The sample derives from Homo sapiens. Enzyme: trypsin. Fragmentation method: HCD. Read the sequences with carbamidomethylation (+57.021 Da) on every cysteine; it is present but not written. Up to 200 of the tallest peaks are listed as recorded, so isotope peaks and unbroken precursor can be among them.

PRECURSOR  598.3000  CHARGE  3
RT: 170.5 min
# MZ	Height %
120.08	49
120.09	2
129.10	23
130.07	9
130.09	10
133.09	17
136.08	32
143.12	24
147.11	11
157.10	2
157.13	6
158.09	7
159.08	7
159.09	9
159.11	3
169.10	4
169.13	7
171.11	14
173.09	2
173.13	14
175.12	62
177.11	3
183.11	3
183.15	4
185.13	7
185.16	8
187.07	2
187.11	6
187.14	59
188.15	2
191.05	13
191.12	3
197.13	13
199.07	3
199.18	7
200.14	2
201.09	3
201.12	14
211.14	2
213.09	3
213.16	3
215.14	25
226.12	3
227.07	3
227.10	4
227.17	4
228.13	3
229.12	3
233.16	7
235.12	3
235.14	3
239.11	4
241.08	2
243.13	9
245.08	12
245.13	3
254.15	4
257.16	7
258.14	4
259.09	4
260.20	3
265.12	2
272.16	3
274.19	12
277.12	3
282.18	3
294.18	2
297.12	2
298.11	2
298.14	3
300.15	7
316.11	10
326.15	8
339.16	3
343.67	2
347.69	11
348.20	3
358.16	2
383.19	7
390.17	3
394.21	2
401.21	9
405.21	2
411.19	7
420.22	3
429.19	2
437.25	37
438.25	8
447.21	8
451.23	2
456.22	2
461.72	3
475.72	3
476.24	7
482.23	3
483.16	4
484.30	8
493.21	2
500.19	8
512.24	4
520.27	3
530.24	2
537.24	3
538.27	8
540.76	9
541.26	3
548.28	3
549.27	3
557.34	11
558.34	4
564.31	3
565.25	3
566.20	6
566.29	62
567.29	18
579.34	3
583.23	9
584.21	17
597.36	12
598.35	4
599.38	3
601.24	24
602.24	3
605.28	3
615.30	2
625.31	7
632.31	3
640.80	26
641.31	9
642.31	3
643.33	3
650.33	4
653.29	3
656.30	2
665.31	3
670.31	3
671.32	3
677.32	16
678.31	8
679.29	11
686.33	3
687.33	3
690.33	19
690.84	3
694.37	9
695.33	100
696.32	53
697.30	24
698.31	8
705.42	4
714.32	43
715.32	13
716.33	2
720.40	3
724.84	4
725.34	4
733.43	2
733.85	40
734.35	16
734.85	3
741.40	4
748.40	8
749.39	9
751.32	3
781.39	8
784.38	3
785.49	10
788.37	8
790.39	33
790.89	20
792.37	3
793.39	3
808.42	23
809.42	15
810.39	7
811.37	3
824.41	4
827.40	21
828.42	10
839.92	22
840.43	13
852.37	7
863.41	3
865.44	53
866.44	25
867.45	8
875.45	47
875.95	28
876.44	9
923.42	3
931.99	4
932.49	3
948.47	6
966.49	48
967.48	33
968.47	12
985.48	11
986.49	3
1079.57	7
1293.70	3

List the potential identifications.
(+43.01)-M(+15.99)ATHTLITGLEEYVR (confidence 0.99)

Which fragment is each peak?
Y immonium = 136.08; int. GL-CO = 143.12; y1-NH3+ = 158.09; int. TG = 159.08; int. GL = 171.11; int. AT = 173.09; y1+ = 175.12; int. TL-CO = 187.14; int. TL-CO isotope = 188.15; b1+ = 191.05; int. TL-H2O = 197.13; int. LI-CO = 199.18; int. TL = 215.14; int. LI = 227.17; int. TH = 239.11; int. EE-H2O = 241.08; int. LE = 243.13; int. ITG-H2O = 254.15; y2-NH3+ = 257.16; int. EE = 259.09; int. ITG = 272.16; y2+ = 274.19; int. GLE = 300.15; y5-H2O++ = 339.16; y3-NH3+ = 420.22; int. GLEE = 429.19; y3+ = 437.25; y3+ isotope = 438.25; b4+ = 500.19; b5-CH4SO+ = 537.24; y4-H2O+ = 548.28; y4+ = 566.29; y4+ isotope = 567.29; b5-H2O+ = 583.23; b5+ = 601.24; b5+ isotope = 602.24; b6-CH4SO+ = 650.33; y5-H2O+ = 677.32; y5-NH3+ = 678.31; a6+ = 686.33; y5+ = 695.33; b6+ = 714.32; b6+ isotope = 715.32; b6+ 2nd isotope = 716.33; y6+ = 808.42; y6+ isotope = 809.42; b7+ = 827.40; b7+ isotope = 828.42; y7+ = 865.44; y7+ isotope = 866.44; y7+ 2nd isotope = 867.45; y8+ = 966.49; y8+ isotope = 967.48; b9+ = 985.48; b9+ isotope = 986.49; y9+ = 1079.57; y11+ = 1293.70

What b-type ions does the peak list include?
b1, b4, b5, b6, b7 and b9.

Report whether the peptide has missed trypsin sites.
None present.